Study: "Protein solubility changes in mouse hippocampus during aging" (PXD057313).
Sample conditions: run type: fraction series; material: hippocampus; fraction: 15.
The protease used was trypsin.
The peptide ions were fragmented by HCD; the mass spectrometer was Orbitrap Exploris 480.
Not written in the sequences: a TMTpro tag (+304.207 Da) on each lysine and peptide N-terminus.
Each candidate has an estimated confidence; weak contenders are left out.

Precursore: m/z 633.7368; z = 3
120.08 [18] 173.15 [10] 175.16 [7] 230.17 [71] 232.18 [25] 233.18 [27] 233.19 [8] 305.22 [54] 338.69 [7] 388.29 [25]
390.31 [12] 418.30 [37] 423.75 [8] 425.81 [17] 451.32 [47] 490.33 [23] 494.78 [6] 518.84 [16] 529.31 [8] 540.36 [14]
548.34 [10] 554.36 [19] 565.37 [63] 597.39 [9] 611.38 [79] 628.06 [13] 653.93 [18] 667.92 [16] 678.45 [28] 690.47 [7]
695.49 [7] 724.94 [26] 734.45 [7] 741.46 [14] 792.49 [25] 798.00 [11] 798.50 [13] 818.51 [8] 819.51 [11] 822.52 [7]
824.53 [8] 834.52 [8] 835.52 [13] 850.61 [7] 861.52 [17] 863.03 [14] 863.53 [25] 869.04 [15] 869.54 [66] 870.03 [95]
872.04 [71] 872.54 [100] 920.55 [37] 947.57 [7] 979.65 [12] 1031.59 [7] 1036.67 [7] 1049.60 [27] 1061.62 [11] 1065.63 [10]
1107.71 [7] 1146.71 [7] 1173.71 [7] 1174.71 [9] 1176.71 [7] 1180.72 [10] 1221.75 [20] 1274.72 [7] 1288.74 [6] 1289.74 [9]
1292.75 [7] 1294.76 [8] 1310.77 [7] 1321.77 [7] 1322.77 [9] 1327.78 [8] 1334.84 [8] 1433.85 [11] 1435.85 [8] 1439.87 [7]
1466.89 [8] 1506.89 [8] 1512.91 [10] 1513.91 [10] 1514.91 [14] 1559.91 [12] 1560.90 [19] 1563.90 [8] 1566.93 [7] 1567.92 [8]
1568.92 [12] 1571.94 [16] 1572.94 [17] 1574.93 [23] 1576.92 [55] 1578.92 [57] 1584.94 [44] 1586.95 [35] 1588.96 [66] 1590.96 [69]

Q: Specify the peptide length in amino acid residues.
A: Peptide length = 9 residues.

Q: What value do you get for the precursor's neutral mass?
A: 1898.189 Da = 3 × (m/z − 1.00728).

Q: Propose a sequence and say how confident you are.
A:
  LKEGANINK [99%]

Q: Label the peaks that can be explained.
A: cleaved tag (305.22) | a1 (390.31) | b1 (418.30) | b2^2 (425.81) | y1 (451.32) | b3^2 (490.33) | b4^2 (518.84) | y2-NH3 (548.34) | b5^2 (554.36) | y2 (565.37) | b6^2 (611.38) | p-NH3^3 (628.06) | b7^2 (667.92) | y3 (678.45) | b8^2 (724.94) | y8^2 (741.46) | y4 (792.49) | b2 (850.61) | y5 (863.53) | y6 (920.55) | b3 (979.65) | y7-H2O (1031.59) | b4 (1036.67) | y7 (1049.60) | b5 (1107.71) | b6 (1221.75) | b7 (1334.84)